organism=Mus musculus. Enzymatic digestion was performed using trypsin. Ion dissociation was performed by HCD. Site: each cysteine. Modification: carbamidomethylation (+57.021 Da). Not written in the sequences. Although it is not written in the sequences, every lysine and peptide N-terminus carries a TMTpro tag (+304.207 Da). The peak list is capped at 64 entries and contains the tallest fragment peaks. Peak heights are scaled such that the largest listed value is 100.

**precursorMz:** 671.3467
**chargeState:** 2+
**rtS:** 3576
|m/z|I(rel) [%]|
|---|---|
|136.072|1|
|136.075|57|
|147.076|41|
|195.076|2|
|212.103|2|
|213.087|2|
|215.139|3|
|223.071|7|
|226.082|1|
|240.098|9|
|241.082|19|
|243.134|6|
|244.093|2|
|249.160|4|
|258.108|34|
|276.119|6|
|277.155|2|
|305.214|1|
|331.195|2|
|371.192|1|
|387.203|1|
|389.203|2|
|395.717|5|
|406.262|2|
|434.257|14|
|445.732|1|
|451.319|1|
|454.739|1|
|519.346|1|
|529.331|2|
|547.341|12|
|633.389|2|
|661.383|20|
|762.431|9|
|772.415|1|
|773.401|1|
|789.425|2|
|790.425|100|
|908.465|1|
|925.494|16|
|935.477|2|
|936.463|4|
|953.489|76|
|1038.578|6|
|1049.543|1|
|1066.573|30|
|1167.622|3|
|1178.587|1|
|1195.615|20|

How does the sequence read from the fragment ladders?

The precursor at m/z 671.3467, charge 2+, has a neutral mass of 1340.679 Da.

With water plus a proton (19.018) as the starting point, the y ladder from the C-terminus reads:
y1 147.076: +128.058 = Q
y2 276.119: +129.043 = E
y3 389.203: +113.084 = L/I
How far from the last y ion to MH+? 952.48 = a gap, left open

Beginning at a proton (1.007), read the b ions from the N-terminus:
b1 434.257: +433.250 = E with the terminal +304.21
b2 547.341: +113.084 = L/I
b3 661.383: +114.042 = N
b4 790.425: +129.042 = E
b5 953.489: +163.064 = Y
b6 1066.573: +113.084 = L/I
b7 1195.615: +129.042 = E
From the last b ion up to MH+ less water: 128.06 = Q

Peptide match ELNEYLEQ; calc. mass 1340.678 Da. The ladders do not distinguish L from I.

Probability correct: 99%
Peak labels:
m/z 136.075: imm(Y)
m/z 147.076: y1
m/z 215.139: int(LE-CO)
m/z 226.082: int(NE-H2O)
m/z 243.134: int(LE)
m/z 244.093: int(NE)
m/z 249.160: int(YL-CO)
m/z 258.108: y2-H2O
m/z 276.119: y2
m/z 277.155: int(YL)
m/z 305.214: intact tag
m/z 371.192: y3-H2O
m/z 389.203: y3
m/z 406.262: a1
m/z 434.257: b1
m/z 519.346: a2
m/z 529.331: b2-H2O
m/z 547.341: b2
m/z 633.389: a3
m/z 661.383: b3
m/z 762.431: a4
m/z 772.415: b4-H2O
m/z 773.401: b4-NH3
m/z 790.425: b4
m/z 925.494: a5
m/z 935.477: b5-H2O
m/z 936.463: b5-NH3
m/z 953.489: b5
m/z 1038.578: a6
m/z 1049.543: b6-NH3
m/z 1066.573: b6
m/z 1167.622: a7
m/z 1178.587: b7-NH3
m/z 1195.615: b7